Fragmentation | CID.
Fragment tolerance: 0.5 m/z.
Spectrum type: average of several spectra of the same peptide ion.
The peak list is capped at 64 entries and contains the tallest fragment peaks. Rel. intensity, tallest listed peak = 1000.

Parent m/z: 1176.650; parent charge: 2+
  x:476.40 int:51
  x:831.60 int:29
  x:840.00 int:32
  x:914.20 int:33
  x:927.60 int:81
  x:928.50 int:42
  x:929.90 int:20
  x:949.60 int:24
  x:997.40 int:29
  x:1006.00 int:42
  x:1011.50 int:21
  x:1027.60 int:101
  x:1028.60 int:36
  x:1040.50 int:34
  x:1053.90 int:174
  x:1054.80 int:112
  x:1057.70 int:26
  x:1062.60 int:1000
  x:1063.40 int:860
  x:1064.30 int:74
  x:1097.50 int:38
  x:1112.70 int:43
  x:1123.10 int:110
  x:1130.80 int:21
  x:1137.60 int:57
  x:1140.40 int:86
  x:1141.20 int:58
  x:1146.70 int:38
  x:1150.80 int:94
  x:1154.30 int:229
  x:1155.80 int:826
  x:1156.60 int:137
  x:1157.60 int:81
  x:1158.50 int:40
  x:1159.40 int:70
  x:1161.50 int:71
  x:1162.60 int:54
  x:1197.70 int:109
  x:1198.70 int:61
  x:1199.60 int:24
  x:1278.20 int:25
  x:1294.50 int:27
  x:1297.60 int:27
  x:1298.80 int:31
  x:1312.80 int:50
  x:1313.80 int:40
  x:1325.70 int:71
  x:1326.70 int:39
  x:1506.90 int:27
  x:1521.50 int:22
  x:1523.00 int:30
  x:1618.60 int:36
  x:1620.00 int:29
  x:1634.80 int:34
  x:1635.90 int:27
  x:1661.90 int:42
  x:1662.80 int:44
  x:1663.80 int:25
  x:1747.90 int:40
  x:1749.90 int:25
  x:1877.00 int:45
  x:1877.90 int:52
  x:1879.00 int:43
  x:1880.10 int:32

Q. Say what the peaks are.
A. 476.40 (y4+) | 831.60 (y7+ +LLE) | 1027.60 (y9+ +PV) | 1140.40 (y10+ +I) | 1197.70 (y11+ +G) | 1312.80 (y12+ +D) | 840.00 (y15++ +PLR) | 1062.60 (y19++) | 1040.50 (b9+) | 1155.80 (b10+ +D) | 1325.70 (b12+ +GI) | 1634.80 (b15+ +PVL) | 1747.90 (b16+ +L) | 1877.00 (b17+ +E) | 1661.90 (y15-NH3+) | 1137.60 (b10-H2O+) | 1053.90 (y19-H2O++ or b19++) | 1028.60 (y9+ isotope) | 1198.70 (y11+ isotope) | 1313.80 (y12+ isotope) | 1326.70 (b12+ isotope) | 1635.90 (b15+ isotope) | 1662.80 (y15-NH3+ isotope) | 1877.90 (b17+ isotope)

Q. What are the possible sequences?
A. LDNLAFPLRDGIPVLLETEAR [confident]

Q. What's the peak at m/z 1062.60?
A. m/z 1062.60 is y19++: the last 19 residues (NLAFPLRDGIPVLLETEAR), charge 2+.

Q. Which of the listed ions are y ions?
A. y4, y7, y9, y10, y11, y12, y15 and y19.